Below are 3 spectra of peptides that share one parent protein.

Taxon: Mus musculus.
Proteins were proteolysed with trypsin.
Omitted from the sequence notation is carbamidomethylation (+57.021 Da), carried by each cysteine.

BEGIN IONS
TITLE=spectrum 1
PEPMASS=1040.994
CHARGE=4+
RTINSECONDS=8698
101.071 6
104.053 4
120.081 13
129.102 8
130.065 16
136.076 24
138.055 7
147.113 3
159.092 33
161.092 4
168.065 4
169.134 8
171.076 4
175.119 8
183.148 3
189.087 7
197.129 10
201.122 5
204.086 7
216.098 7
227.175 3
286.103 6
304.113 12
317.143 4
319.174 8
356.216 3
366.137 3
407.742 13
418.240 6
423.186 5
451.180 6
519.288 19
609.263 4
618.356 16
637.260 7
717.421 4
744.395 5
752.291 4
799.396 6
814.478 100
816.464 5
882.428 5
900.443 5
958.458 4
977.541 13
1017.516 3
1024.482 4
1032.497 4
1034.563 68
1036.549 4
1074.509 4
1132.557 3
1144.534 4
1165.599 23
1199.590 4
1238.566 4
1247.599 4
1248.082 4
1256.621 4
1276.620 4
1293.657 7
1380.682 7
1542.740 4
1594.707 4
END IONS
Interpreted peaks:
175.119,y1 +R
319.174,y3 +SG
418.240,y4 +V
519.288,y5 +T
618.356,y6 +V
717.421,y7 +V
814.478,y8 +P
407.742,y8++
977.541,y9 +Y
1034.563,y10 +G
1165.599,y11 +M
1293.657,y12 +Q
1380.682,y13 +S
189.087,b2 +TS
304.113,b3 +D
451.180,b4 +F
637.260,b5 +W
752.291,b6 +D
1594.707,b14
1024.482,b18++
1276.620,y12-NH3
171.076,b2-H2O
286.103,b3-H2O
1238.566,b22-H2O++
161.092,a2
423.186,a4
609.263,a5
169.134,int(PV-CO)
197.129,int(PV)
201.122,int(SL)
216.098,int(SQ)
317.143,int(TSQ)
101.071,imm(Q)
104.053,imm(M)
120.081,imm(F)
136.076,imm(Y)
159.092,imm(W)
Candidates:
  TSDFWDSLQEASNLPVKEVMDTWTSQMGYPVVTVSGR	99%

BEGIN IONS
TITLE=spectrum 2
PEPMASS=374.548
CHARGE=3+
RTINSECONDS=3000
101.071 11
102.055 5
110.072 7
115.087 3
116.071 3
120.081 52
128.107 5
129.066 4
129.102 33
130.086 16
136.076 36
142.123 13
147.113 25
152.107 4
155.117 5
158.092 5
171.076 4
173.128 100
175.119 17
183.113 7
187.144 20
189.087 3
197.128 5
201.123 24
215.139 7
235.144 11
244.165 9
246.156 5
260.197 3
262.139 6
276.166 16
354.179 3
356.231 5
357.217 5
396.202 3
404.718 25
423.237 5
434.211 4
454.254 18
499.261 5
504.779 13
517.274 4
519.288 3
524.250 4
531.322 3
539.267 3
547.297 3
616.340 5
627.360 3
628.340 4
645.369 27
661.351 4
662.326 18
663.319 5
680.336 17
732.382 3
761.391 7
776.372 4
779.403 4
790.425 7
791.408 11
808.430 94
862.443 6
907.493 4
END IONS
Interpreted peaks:
147.113,y1 +K
262.139,y2 +D
531.322,y4 +RL
645.369,y5 +N
808.430,y6 +Y
404.718,y6++
907.493,y7 +V
454.254,y7++
504.779,y8++ +T
215.139,b2 +IT
129.102,y1-H2O
130.086,y1-NH3
357.217,y3-H2O
627.360,y5-H2O
628.340,y5-NH3
790.425,y6-H2O
791.408,y6-NH3
396.202,y6-NH3++
197.128,b2-H2O
187.144,a2
173.128,int(TV-CO)
183.113,int(TV-H2O)
201.123,int(TV)
434.211,int(YNR)
499.261,int(NRLD)
547.297,int(YNRL)
136.076,imm(Y)
Candidates:
  ITVYNRLDK	99%

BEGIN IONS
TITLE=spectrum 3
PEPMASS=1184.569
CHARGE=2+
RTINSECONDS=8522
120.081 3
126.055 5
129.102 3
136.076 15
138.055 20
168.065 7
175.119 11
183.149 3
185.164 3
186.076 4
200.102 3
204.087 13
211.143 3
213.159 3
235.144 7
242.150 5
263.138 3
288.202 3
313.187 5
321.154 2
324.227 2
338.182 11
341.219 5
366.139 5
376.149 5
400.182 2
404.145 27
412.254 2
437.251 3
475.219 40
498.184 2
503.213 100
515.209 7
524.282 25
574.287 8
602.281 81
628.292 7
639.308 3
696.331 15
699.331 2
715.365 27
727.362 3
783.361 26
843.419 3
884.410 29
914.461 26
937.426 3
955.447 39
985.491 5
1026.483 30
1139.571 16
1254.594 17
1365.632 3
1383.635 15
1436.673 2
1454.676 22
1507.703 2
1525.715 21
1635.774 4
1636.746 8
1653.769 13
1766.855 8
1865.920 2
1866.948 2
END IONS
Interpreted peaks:
175.119,y1 +R
338.182,y2 +Y
437.251,y3 +V
524.282,y4 +S
639.308,y5 +D
696.331,y6 +G
783.361,y7 +S
884.410,y8 +T
955.447,y9 +A
1026.483,y10 +A
1139.571,y11 +L
1254.594,y12 +D
1383.635,y13 +E
1454.676,y14 +A
1525.715,y15 +A
1653.769,y16 +Q
1766.855,y17 +I
1865.920,y18 +V
404.145,b3 +(-17.03)-QEY
503.213,b4 +V
602.281,b5 +V
715.365,b6 +I
843.419,b7 +Q
914.461,b8 +A
985.491,b9 +A
321.154,y2-NH3
1365.632,y13-H2O
1436.673,y14-H2O
1507.703,y15-H2O
1636.746,y16-NH3
376.149,a3
475.219,a4
574.287,a5
185.164,int(VI-CO)
200.102,int(QA)
213.159,int(VI)
235.144,int(YV-CO)
242.150,int(IQ)
263.138,int(YV)
313.187,int(IQA)
341.219,int(VIQ)
400.182,int(QAAE)
412.254,int(VIQA)
136.076,imm(Y)
Candidates:
  (-17.03)-QEYVVIQAAEDLAATSGDSVYR	99%

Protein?
Glutamyl aminopeptidase (Enpep, P16406).

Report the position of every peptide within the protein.
QEYVVIQAAEDLAATSGDSVYR (158-179), TSDFWDSLQEASNLPVKEVMDTWTSQMGYPVVTVSGR (508-544), ITVYNRLDK (585-593).

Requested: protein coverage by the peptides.
The covered part amounts to 68 of 945 residues (7%).